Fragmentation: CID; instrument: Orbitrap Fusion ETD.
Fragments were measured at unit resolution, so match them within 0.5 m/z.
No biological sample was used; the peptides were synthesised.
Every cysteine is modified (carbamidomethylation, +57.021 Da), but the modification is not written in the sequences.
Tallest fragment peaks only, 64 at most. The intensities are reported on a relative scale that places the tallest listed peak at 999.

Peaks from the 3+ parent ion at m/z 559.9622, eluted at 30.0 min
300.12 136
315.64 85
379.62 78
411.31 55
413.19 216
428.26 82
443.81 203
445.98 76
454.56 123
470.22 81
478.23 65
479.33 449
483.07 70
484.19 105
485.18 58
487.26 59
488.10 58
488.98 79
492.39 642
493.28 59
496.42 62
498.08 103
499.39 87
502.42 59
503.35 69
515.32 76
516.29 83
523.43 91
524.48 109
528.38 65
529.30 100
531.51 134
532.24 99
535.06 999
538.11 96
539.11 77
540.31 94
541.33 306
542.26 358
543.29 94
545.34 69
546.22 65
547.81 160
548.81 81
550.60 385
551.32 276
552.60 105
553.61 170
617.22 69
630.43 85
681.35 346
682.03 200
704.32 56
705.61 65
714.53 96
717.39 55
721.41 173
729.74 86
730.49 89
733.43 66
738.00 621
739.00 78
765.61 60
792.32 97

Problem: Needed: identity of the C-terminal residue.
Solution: Glycine, written G.

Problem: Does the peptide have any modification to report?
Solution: No, none.

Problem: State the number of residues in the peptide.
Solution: The peptide is 15 residues long.

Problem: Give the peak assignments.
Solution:
721.41  y6
792.32  y7
714.53  y13++
502.42  b5
630.43  b6
315.64  b6++
443.81  b8++
479.33  b9++
681.35  b12++
738.00  b13++
492.39  b13+++
535.06  b14+++
300.12  y3-NH3
428.26  y4-H2O
704.32  y6-NH3
484.19  b5-H2O

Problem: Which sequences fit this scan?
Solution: HLPGPQQQAFKELQG
Chance of being right: 99%
Lower-ranked matches: n/a